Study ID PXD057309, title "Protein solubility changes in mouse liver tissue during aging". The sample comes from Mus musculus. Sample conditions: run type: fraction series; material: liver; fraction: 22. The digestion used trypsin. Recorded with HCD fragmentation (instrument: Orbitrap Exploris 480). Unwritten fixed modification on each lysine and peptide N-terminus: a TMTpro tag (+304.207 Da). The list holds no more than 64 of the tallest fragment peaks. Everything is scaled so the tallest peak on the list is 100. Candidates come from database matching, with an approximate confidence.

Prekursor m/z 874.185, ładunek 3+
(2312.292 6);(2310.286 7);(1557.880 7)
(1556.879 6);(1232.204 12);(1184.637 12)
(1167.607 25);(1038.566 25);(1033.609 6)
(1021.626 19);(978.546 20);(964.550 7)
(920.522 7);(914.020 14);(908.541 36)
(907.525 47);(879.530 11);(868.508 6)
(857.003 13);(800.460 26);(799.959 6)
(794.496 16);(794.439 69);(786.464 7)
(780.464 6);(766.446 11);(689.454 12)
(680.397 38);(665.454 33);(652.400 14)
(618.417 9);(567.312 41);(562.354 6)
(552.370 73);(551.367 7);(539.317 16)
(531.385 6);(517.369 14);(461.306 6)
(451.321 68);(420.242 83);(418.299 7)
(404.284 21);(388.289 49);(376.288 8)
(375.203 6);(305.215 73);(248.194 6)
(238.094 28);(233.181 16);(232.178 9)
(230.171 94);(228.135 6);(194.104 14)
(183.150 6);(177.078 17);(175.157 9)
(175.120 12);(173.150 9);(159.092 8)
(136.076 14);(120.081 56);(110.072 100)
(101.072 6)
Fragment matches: y1 451.321, y2 552.370, y3 665.454, y4 794.496, y5 908.541, y6 1021.626, b1 420.242, b2 567.312, b3 680.397, b4 794.439, b5 907.525, b6 1038.566, b7 1167.607, b8 2+ 800.460, b9 2+ 857.003, b10 2+ 914.020, b11 2+ 978.546, a2 539.317, a3 652.400, a4 766.446, a5 879.530, precursor-NH3 3+ 868.508, int(LN) 228.135, int(FLN) 375.203, int(EK) 562.354, F immonium 120.081, whole tag 305.215
Rank 1: DFLNLMEKLNEITK
Conf.: very high
Chemical formula: C100[13C]21H201N21[15N]6O33S
Theoretical neutral mass: 2619.5127 Da
Bond coverage: 13 of 13
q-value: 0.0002
Measured neutral mass: 2619.533 Da
Order not fixed by the main ion series: none